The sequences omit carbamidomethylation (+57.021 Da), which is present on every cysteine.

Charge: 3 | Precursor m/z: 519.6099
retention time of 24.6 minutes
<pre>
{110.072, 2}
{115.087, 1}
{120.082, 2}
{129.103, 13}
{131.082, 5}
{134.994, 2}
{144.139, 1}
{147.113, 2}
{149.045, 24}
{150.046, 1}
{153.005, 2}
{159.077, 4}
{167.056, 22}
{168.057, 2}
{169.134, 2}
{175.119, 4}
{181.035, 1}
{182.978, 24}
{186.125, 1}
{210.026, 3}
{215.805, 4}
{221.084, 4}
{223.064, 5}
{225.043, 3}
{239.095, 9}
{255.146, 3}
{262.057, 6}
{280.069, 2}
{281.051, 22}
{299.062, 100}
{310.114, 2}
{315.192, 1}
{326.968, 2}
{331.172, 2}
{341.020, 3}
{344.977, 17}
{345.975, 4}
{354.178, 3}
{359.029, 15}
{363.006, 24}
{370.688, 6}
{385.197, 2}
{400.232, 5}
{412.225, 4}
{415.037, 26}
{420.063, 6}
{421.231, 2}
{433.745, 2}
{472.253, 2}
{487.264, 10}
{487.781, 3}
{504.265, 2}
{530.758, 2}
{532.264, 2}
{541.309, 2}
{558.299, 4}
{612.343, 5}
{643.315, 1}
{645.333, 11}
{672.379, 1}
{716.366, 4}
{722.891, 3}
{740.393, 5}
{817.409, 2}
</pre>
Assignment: SSRPLAQTASASGAPR (prob. 0.90)
Mods: none | Chemical formula: C63H109N23O23 | Theoretical neutral mass: 1555.8067 Da | Error: +0.8 ppm | Matched intensity: 14%
Peaks accounted for:
<pre>
{110.072, 2} [none]
{115.087, 1} [none]
{120.082, 2} [none]
{129.103, 13} [none]
{131.082, 5} [none]
{134.994, 2} [none]
{144.139, 1} [none]
{147.113, 2} [none]
{149.045, 24} [none]
{150.046, 1} [none]
{153.005, 2} [none]
{159.077, 4} [none]
{167.056, 22} [none]
{168.057, 2} [none]
{169.134, 2} [none]
{175.119, 4} [y1]
{181.035, 1} [none]
{182.978, 24} [none]
{186.125, 1} [none]
{210.026, 3} [none]
{215.805, 4} [none]
{221.084, 4} [none]
{223.064, 5} [none]
{225.043, 3} [none]
{239.095, 9} [none]
{255.146, 3} [y2-NH3]
{262.057, 6} [none]
{280.069, 2} [none]
{281.051, 22} [none]
{299.062, 100} [none]
{310.114, 2} [none]
{315.192, 1} [none]
{326.968, 2} [none]
{331.172, 2} [b3]
{341.020, 3} [none]
{344.977, 17} [none]
{345.975, 4} [none]
{354.178, 3} [none]
{359.029, 15} [none]
{363.006, 24} [none]
{370.688, 6} [none]
{385.197, 2} [none]
{400.232, 5} [y4]
{412.225, 4} [b8-H2O^2]
{415.037, 26} [none]
{420.063, 6} [none]
{421.231, 2} [b8^2]
{433.745, 2} [none]
{472.253, 2} [none]
{487.264, 10} [y5]
{487.781, 3} [none]
{504.265, 2} [none]
{530.758, 2} [none]
{532.264, 2} [none]
{541.309, 2} [b5]
{558.299, 4} [y6]
{612.343, 5} [b6]
{643.315, 1} [none]
{645.333, 11} [y7]
{672.379, 1} [none]
{716.366, 4} [y8]
{722.891, 3} [none]
{740.393, 5} [b7]
{817.409, 2} [y9]
</pre>

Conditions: Organism: Ectocarpus siliculosus. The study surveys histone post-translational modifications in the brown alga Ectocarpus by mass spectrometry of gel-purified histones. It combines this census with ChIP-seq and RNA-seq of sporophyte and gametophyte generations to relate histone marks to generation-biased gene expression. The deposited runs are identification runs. Protease used: trypsin. How were the spectra acquired? On Q Exactive HF-X, using HCD.